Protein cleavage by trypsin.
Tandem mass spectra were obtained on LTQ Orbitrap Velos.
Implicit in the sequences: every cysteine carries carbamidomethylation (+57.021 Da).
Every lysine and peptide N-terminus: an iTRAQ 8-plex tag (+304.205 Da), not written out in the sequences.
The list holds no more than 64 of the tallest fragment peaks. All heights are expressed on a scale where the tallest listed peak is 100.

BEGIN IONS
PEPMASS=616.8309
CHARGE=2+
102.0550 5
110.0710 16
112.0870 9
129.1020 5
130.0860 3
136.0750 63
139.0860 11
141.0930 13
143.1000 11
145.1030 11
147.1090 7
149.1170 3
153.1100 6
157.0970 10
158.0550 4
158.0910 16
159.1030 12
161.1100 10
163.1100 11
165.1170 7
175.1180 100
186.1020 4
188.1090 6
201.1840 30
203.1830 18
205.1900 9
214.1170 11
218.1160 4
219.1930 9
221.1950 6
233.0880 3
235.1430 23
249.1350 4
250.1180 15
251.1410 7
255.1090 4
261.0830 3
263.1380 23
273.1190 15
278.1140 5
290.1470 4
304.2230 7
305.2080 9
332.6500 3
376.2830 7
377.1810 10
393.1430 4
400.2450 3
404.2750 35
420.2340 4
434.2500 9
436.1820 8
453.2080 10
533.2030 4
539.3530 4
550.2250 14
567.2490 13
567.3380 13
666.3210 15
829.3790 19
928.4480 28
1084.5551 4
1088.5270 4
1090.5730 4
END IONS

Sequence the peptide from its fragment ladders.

Precursor m/z 616.8309, charge 2+, neutral mass 1231.647 Da.

y ions read from the C-terminal end; the starting point is water plus a proton (19.018):
y1 175.1180: +156.1002 = R
y2 290.1470: +115.0290 = D
y3 453.2080: +163.0610 = Y
y4 567.2490: +114.0410 = N
y5 666.3210: +99.0720 = V
y6 829.3790: +163.0580 = Y
Spacing between the final y ion and MH+: 403.28 = V with the terminal +304.21

Reading the b ions from the N-terminus, with a proton (1.007) as the start:
b1 404.2750: +403.2677 = V with the terminal +304.21
b2 567.3380: +163.0630 = Y

Peptide matched to the spectrum: VYVNYDR, computed mass 1231.650 Da.

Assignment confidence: 0.99
Labelled peaks:
- y_1, 175.1180
- immonium Y, 136.0750
- b_1, 404.2750
- int. YV-CO, 235.1430
- int. YV, 263.1380
- y_6, 829.3790
- y_1-NH3, 158.0910
- y_5, 666.3210
- y_2-NH3, 273.1190
- int. NY-CO, 250.1180
- y_4-NH3, 550.2250
- b_2, 567.3380
- y_4, 567.2490
- int. VN, 214.1170
- y_3, 453.2080
- int. YVN, 377.1810
- immonium R-NH3, 112.0870
- y_3-NH3, 436.1820
- a_1, 376.2830
- int. NY, 278.1140
- a_2, 539.3530
- y_2, 290.1470